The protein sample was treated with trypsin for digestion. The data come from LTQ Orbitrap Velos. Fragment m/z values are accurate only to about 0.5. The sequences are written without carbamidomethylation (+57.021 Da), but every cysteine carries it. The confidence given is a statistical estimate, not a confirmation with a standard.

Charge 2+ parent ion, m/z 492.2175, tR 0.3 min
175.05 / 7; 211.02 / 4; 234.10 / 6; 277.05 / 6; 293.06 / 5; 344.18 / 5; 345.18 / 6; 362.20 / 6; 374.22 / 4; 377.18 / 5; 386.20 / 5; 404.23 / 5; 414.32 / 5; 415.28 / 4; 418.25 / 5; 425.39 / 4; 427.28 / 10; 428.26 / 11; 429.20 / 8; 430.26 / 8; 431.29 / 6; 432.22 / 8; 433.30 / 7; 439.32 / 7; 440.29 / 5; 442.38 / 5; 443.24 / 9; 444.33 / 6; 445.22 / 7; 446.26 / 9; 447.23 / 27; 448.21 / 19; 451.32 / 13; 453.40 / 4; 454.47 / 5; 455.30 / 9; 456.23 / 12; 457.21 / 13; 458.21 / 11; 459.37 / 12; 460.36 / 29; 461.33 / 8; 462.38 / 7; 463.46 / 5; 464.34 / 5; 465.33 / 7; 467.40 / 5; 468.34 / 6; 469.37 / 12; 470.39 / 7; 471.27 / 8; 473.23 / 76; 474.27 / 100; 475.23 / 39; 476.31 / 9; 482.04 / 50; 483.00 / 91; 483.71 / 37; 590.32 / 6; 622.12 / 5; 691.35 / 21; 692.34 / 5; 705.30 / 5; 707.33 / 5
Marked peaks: 483.00 (prec-H2O++); 691.35 (y6); 457.21 (y4-H2O); 234.10 (y2); 362.20 (y3); 590.32 (y5); 345.18 (y3-NH3); 692.34 (y6 isotope); 293.06 (b2); 344.18 (y3-H2O); 622.12 (b5)
Likeliest peptide: M[Dioxidation]ETDLQSK (0.90)
Error: -7.4 ppm; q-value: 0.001; Neutral mass: 982.420 Da; Order taken from the database: M1-E2, D4-L5, S7-K8